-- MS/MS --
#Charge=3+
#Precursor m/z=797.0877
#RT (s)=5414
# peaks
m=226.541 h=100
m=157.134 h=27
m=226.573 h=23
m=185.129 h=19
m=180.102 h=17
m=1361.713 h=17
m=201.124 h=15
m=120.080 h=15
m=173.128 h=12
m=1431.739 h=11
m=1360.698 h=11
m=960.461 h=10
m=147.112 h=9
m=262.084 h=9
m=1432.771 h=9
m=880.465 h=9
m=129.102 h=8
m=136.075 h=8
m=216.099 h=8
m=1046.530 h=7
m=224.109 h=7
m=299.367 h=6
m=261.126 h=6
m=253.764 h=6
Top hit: AILM(ox)NASQLASYDFFKAELLK
Probability correct: 0.90
Close rivals: none found
Mods: oxidation on M4 | Error: +0.6 ppm | Share of listed intensity explained: 34% | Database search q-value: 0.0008
Fragment assignments: 157.134: a2 | 185.129: b2 | 120.080: Imm-F | 1431.739: y12 | 1360.698: y11 | 147.112: y1 | 880.465: y15²⁺ | 129.102: y1-H2O | 136.075: Imm-Y | 1046.530: y18²⁺

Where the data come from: Species of origin: Fomitopsis pinicola. Protein digestion was performed with trypsin. Instrument = Orbitrap Exploris 480.